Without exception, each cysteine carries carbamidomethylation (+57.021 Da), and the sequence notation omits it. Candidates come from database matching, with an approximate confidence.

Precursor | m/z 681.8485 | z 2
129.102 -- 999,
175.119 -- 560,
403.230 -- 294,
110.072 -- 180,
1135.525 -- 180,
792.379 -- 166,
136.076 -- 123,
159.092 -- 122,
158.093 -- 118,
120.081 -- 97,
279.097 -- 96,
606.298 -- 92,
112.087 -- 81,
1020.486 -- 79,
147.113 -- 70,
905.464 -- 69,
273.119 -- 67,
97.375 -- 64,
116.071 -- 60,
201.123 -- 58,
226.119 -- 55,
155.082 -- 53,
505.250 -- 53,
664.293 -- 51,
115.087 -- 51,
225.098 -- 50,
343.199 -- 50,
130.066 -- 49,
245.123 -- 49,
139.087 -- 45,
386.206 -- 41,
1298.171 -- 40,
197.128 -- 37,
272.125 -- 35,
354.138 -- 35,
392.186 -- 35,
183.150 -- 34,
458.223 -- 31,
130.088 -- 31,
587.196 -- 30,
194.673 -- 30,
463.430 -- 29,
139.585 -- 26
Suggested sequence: VKDDIWTGWSR
Estimated probability: 98%
Mods: none | Chemical formula: C62H91N17O18 | Residues whose order the peaks leave open: V1-K2, G8-S10
Fragment ions: 112.087 = Imm-R-17, 158.093 = y1-17, 159.092 = Imm-W, 175.119 = y1, 245.123 = y2-17, 343.199 = b3, 458.223 = b4, 505.250 = y4, 606.298 = y5, 792.379 = y6, 905.464 = y7, 1020.486 = y8, 1135.525 = y9

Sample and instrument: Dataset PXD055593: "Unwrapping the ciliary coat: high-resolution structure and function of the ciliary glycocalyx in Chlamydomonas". The biological material was derived from Chlamydomonas reinhardtii. Experimental condition: strain: M32; genotype: wild type; material: isolated cilia. The protein sample was treated with trypsin for digestion. Setup: Q Exactive HF, HCD.